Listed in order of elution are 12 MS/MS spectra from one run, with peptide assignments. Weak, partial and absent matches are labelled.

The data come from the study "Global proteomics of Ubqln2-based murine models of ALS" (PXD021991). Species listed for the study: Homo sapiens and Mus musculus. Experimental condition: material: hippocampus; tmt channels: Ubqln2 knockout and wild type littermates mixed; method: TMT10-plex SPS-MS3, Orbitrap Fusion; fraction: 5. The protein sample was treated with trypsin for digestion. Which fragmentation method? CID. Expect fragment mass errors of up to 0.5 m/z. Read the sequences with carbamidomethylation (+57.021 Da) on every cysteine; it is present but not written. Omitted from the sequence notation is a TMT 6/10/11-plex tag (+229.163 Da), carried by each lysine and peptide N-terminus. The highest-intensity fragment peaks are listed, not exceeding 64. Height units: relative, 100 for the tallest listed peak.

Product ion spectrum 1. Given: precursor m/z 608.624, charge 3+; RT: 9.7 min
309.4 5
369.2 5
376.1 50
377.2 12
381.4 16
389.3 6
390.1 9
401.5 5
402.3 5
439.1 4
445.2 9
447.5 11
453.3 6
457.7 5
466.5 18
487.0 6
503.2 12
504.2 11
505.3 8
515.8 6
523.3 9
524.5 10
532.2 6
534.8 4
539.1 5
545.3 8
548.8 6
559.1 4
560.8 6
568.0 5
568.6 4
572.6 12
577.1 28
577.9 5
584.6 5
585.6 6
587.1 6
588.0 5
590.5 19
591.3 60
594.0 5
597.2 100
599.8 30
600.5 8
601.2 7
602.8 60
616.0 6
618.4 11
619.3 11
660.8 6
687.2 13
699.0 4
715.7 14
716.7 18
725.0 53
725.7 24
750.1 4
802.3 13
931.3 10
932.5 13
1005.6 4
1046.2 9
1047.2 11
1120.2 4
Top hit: SQNQDEDCNQK (confidence 0.99)
Elemental formula: C66[13C]8H120N20[15N]2O29S
Peak annotations: y1 376.1, y2 504.2, y5^2 447.5, b2 445.2, b3 559.1, b4 687.2, b5 802.3, b5^2 401.5, b6 931.3, b6^2 466.5, b7 1046.2, b9^2 660.8, b10^2 725.0, b10-H2O^2 715.7, precursor-H2O^3 602.8, y1 isotope 377.2

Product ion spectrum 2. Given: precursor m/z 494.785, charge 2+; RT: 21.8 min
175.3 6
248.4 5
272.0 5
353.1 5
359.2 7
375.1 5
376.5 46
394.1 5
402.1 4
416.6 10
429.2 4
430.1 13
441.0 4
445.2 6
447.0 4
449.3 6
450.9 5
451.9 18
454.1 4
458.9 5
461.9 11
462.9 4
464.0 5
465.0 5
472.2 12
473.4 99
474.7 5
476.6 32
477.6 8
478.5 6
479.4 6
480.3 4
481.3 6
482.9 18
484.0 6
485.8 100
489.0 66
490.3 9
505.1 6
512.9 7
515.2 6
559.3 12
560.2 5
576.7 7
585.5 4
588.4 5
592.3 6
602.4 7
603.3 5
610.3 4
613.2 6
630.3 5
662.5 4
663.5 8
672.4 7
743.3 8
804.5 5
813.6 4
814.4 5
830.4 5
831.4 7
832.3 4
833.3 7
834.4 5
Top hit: EISSPAR (confidence 0.40); alternatively EAELAAR (confidence 0.20)
Another sequence also explains some of the peaks.
Peak annotations (first sequence): y4 430.1, y6 630.3, b1 359.2, b2 472.2, b3 559.3, b5 743.3, b6 814.4, y6-NH3 613.2, precursor-H2O^2 485.8, b3 isotope 560.2

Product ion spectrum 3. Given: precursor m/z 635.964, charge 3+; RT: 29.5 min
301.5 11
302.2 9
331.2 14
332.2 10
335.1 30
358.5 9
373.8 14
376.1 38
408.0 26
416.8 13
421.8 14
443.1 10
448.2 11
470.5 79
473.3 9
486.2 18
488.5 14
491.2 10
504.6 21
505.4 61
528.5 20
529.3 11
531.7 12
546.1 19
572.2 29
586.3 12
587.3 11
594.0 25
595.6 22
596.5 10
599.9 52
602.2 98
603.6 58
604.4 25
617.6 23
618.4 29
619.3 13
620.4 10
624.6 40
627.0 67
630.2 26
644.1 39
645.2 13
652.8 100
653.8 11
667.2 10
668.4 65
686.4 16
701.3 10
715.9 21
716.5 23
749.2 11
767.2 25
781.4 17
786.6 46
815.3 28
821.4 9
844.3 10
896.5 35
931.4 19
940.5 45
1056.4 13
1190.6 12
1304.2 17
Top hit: QDVNECSQNPGLCR (confidence 0.99)
Elemental formula: C72[13C]4H125N24[15N]O28S2
Peak annotations: y2 335.1, y3 448.2, y4 505.4, y5 602.2, y7 844.3, y8 931.4, y9^2 546.1, b2 473.3, b3 572.2, b4 686.4, b5 815.3, b7^2 531.7, b8 1190.6, b8^2 595.6, b9^2 652.8, b10^2 701.3, b12^2 786.6, precursor-H2O^3 630.2

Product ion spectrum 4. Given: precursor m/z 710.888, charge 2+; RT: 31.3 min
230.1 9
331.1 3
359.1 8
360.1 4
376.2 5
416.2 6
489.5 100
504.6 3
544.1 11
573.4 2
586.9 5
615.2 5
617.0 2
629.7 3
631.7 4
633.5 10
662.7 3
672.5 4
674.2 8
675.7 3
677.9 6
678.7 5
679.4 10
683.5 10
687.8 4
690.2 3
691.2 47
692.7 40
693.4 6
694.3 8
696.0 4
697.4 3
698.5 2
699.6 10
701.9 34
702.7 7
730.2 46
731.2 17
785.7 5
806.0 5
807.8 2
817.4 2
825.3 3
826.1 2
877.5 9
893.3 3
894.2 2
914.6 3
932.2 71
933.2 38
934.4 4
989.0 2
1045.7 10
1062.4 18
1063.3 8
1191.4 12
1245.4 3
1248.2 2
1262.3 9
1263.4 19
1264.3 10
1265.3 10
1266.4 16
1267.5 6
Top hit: EGQADSDLK (confidence 0.99)
Elemental formula: C54[13C]8H103N13[15N]2O22
Peak annotations: y1 376.2, y2 489.5, y4 691.2, y6 877.5, y8 1062.4, b1 359.1, b2 416.2, b3 544.1, b4 615.2, b5 730.2, b6 817.4, b7 932.2, y4-NH3 674.2, a1 331.1, precursor-H2O^2 701.9, b5 isotope 731.2, b7 isotope 933.2, y8 isotope 1063.3

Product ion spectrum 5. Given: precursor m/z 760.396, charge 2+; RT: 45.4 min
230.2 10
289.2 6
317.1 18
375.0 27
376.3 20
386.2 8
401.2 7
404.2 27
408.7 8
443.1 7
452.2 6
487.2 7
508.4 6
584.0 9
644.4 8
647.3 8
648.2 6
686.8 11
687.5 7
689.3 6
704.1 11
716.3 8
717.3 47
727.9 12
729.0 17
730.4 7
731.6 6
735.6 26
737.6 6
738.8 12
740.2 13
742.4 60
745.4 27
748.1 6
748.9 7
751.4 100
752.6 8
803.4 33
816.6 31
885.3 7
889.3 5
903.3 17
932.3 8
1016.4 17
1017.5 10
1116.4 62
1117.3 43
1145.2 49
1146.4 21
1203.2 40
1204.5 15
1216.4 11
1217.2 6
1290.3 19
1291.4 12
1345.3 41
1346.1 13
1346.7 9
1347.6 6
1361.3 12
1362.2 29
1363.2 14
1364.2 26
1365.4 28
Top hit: SSPSEVSLEAER (confidence 0.99)
Elemental formula: C60[13C]4H107N16[15N]O25
Peak annotations: y3 375.0, y6 704.1, y7 803.4, y8 932.3, y10 1116.4, y11 1203.2, b1 317.1, b2 404.2, b5 717.3, b7 903.3, b8 1016.4, b9 1145.2, b10 1216.4, b11 1345.3, y4-NH3 487.2, b2-H2O 386.2, b7-H2O 885.3, a1 289.2, a5 689.3, precursor-H2O^2 751.4, b8 isotope 1017.5, y10 isotope 1117.3, b9 isotope 1146.4, b10 isotope 1217.2, b11 isotope 1346.1

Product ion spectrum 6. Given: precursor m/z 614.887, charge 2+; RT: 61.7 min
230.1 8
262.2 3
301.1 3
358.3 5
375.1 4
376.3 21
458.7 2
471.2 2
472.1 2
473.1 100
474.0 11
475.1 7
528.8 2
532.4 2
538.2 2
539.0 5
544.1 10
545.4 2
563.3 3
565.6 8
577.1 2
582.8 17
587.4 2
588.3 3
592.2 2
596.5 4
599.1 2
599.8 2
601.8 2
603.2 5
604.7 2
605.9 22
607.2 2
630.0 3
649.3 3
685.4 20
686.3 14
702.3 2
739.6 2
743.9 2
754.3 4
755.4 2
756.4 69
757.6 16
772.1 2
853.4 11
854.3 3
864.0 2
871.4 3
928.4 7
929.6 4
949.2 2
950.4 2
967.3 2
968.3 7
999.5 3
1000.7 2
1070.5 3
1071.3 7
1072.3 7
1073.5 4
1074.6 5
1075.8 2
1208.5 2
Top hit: AGDAPLVK (confidence 0.99)
Elemental formula: C50[13C]8H99N11[15N]2O15
Peak annotations: y1 376.3, y3 588.3, y4 685.4, y5 756.4, y6 871.4, y7 928.4, b1 301.1, b3 473.1, b4 544.1, b6 754.3, b7 853.4, precursor-H2O^2 605.9, b3 isotope 474.0, b6 isotope 755.4

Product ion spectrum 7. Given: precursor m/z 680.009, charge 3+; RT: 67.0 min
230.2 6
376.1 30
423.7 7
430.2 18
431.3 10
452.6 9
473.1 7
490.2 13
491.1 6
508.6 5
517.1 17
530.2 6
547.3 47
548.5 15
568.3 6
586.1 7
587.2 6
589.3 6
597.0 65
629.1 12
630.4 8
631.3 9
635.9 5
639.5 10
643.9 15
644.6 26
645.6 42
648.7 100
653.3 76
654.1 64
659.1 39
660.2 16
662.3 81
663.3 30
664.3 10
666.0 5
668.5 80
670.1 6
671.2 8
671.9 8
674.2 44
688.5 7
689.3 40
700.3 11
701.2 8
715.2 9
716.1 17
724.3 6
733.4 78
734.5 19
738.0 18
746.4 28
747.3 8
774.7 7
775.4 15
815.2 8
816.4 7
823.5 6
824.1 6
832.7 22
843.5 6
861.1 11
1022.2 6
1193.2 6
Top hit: SISCPSCNGLADGNK (confidence 0.99)
Elemental formula: C77[13C]8H142N22[15N]2O29S2
Peak annotations: y1 376.1, y2 490.2, y3 547.3, y4 662.3, y5 733.4, y6^2 423.7, y7^2 452.6, y9^2 589.3, b2 430.2, b3 517.1, b8^2 568.3, b9^2 597.0, b10^2 653.3, b11^2 689.3, b12^2 746.4, b13^2 774.7, y3-NH3 530.2, precursor-H2O^3 674.2, y2 isotope 491.1, y3 isotope 548.5, y4 isotope 663.3, y5 isotope 734.5

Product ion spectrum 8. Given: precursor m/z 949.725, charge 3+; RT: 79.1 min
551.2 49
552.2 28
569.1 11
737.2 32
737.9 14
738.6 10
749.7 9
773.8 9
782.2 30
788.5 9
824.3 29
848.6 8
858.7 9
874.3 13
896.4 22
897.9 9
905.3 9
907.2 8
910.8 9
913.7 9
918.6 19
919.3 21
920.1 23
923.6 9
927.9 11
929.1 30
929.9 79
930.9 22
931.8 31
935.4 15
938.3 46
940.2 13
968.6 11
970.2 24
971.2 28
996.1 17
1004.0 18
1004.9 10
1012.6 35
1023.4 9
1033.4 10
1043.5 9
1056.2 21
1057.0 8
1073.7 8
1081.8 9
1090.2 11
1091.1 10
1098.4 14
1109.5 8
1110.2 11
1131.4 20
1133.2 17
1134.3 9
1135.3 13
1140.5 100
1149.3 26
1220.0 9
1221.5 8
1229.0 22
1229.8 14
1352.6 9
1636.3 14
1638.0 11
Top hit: YEPYGMYSDDDANSDASSVCSER (confidence 0.90)
Elemental formula: C114[13C]4H172N29[15N]O48S2
Peak annotations: y4 551.2, y6 737.2, y7 824.3, y19^2 1033.4, b4 782.2, b6 970.2, b7 1133.2, b12 1636.3, b14^2 919.3, b16^2 1012.6, b19^2 1149.3, b20^2 1229.0, b7 isotope 1134.3

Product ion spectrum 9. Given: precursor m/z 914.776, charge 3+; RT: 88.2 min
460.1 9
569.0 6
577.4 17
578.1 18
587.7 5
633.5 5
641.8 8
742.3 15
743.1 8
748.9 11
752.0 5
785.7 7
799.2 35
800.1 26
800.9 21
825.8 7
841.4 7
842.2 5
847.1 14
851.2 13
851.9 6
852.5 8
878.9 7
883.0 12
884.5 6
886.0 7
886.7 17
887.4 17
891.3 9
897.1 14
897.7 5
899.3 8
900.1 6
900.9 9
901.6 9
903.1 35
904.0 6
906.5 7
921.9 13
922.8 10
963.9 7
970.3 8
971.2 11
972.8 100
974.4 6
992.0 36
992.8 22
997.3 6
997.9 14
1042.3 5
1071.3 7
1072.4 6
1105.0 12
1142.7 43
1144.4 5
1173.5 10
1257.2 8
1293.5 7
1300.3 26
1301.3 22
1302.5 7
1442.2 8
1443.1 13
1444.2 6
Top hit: VEEPGGTATTQPTAMAATGPQGPGTGE (confidence 0.90)
Elemental formula: C111[13C]4H185N30[15N]O44S
Peak annotations: y5 460.1, y8 742.3, y9 799.2, y11 971.2, y12 1042.3, y13 1173.5, b7 899.3, b8 970.3, b9 1071.3, b15^2 851.2, b16^2 886.7, b17^2 921.9, b18^2 972.8, b19-H2O^2 992.0, y8 isotope 743.1, b9 isotope 1072.4

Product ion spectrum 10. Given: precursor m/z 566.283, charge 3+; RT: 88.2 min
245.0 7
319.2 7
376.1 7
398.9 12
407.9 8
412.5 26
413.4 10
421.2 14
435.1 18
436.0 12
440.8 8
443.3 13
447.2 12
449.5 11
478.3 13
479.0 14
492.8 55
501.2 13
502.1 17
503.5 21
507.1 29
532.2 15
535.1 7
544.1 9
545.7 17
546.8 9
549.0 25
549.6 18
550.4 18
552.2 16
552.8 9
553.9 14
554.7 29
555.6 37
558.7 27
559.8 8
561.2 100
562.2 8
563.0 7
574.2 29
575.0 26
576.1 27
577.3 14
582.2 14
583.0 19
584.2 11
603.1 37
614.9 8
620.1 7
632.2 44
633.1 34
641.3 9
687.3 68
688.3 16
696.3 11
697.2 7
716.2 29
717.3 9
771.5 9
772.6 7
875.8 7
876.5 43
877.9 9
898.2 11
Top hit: NVMPENSNFPYR (confidence 0.90)
Elemental formula: C72[13C]4H114N19[15N]O22S
Peak annotations: y3 435.1, y4 582.2, y5 696.3, y7^2 449.5, b2 443.3, b7^2 501.2, b9^2 632.2

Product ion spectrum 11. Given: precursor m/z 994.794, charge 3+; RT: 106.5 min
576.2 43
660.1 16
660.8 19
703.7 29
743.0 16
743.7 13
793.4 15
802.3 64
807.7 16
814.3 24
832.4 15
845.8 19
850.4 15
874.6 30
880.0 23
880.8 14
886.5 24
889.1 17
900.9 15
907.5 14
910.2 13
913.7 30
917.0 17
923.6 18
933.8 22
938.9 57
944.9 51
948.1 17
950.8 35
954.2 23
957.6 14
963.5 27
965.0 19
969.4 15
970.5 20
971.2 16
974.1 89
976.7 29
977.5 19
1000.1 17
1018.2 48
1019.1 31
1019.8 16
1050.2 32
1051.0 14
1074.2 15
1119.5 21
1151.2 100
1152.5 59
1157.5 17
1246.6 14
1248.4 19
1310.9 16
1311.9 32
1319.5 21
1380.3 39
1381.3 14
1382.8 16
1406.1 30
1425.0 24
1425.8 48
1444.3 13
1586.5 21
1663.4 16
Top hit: QSQTSSSDTPASPVSSSTPNSDIMDIN (confidence 0.90)
Elemental formula: C117[13C]4H197N32[15N]O52S
Peak annotations: y9 1018.2, y10 1119.5, y13 1380.3, y16 1663.4, b8 1050.2, b9 1151.2, b9^2 576.2, b10 1248.4, b11 1319.5, b14^2 802.3, b16^2 889.1, b24^2 1311.9, b26^2 1425.8, b5-H2O or b13-H2O^2 743.0, y9 isotope 1019.1, b8 isotope 1051.0, y13 isotope 1381.3

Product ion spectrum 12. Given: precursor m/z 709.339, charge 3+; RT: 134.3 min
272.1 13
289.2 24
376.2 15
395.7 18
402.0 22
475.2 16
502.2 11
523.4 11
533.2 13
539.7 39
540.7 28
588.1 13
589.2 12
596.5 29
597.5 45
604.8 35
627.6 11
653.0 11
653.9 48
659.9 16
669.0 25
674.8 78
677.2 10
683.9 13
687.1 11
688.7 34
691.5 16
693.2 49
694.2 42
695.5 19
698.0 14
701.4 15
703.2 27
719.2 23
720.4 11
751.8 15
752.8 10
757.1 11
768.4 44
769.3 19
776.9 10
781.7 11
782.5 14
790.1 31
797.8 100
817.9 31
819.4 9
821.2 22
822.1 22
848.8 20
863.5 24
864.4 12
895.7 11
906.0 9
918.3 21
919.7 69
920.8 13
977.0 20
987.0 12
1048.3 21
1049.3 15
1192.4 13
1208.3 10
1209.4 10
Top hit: MAGVMAQCGGLQCMLNR (confidence 0.99)
Elemental formula: C82[13C]4H149N26[15N]O25S5
Peak annotations: y3 402.0, y4 533.2, y5 693.2, y6 821.2, y9 1048.3, y10 1208.3, y10^2 604.8, y14^2 819.4, b5 719.2, b6 790.1, b7 918.3, b8^2 539.7, b10 1192.4, b13^2 797.8, b15^2 919.7, precursor-H2O^3 703.2, b5 isotope 720.4, y9 isotope 1049.3